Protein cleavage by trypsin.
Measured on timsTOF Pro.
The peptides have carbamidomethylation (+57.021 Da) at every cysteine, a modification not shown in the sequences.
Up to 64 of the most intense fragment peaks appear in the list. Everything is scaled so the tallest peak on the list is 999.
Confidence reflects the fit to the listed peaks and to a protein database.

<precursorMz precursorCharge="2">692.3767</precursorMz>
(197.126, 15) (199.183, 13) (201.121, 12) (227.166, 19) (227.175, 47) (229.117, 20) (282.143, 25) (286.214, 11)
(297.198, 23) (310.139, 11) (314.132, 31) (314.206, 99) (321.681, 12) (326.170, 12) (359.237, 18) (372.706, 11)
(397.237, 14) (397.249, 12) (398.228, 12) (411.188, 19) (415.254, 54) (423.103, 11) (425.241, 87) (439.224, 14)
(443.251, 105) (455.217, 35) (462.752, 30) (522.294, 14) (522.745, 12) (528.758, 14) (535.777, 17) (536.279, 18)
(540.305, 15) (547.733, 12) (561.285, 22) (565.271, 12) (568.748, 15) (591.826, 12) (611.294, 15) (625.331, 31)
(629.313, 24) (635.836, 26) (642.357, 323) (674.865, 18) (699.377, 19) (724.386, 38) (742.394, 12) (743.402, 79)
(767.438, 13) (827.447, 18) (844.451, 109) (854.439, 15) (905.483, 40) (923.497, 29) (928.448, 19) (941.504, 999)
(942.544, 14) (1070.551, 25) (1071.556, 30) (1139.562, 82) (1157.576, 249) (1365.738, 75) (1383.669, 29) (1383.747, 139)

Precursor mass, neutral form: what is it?
With 1.00728 as the proton mass, (m/z − 1.00728) × 2 = 1382.739 Da.

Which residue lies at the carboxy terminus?
R = arginine.

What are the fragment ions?
199.183 -> a2, 201.121 -> internal LS, 227.175 -> b2, 229.117 -> internal DL, 286.214 -> a3, 314.132 -> internal SEP, 314.206 -> b3, 321.681 -> y6++, 359.237 -> y3, 415.254 -> a4, 425.241 -> b4-H2O, 443.251 -> b4, 522.294 -> b5-H2O, 535.777 -> y10++, 536.279 -> y10++ isotope, 540.305 -> b5, 625.331 -> y6-NH3, 635.836 -> y12++, 642.357 -> y6, 724.386 -> b7-H2O, 742.394 -> b7, 743.402 -> y7, 844.451 -> y8, 923.497 -> y9-H2O, 941.504 -> y9, 1070.551 -> y10, 1071.556 -> y10 isotope, 1139.562 -> y11-H2O, 1157.576 -> y11, 1383.747 -> parent

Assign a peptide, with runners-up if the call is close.
LLSEPTTPADLAR
Probability correct: 99%

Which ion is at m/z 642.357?
m/z 642.357 is labelled y6, which refers to the last 6 residues (PADLAR), charge 1+.

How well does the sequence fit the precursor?
m/z calculated: 692.3775. Resulting error: -1.2 ppm.

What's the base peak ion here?
Assignment for m/z 941.504: y9, i.e. the last 9 residues (PTTPADLAR), charge 1+.

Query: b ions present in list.
b2, b3, b4, b5 and b7.